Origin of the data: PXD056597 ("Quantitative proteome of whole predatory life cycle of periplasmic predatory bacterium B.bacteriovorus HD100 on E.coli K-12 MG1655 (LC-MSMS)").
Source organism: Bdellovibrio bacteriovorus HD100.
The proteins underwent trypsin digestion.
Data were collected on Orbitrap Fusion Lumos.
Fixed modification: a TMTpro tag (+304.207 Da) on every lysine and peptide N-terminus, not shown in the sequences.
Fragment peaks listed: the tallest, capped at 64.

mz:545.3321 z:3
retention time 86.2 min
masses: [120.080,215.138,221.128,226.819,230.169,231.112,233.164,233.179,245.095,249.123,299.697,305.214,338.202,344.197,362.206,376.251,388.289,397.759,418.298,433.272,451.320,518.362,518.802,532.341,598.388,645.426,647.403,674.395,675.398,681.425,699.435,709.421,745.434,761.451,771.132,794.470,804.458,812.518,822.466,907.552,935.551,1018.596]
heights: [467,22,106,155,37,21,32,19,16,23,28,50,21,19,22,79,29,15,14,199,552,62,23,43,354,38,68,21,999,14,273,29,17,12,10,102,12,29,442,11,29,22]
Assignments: immonium F = 120.08, internal LT = 215.14, internal TF-CO = 221.13, internal TF-H2O = 231.11, internal TF = 249.12, y2++ = 299.70, intact tag = 305.21, internal FLT-H2O = 344.20, internal FLT = 362.21, b1+ = 376.25, y4-H2O++ = 397.76, b2+ = 433.27, y1+ = 451.32, a3+ = 518.36, y2+ = 598.39, a4+ = 647.40, b4+ = 675.40, y3-H2O+ = 681.43, y3+ = 699.44, a5+ = 794.47, b5-H2O+ = 804.46, y4+ = 812.52, b5+ = 822.47, a6+ = 907.55, b6+ = 935.55, b7-H2O+ = 1018.60
Top hit: AGIEFLTFK (99%)
Elemental formula: C66[13C]14H126N12[15N]4O19; Error: +0.5 ppm; Backbone bonds with an ion: 7 of 8; Protein's organism: Bdellovibrio bacteriovorus; Precursor neutral mass: 1632.974 Da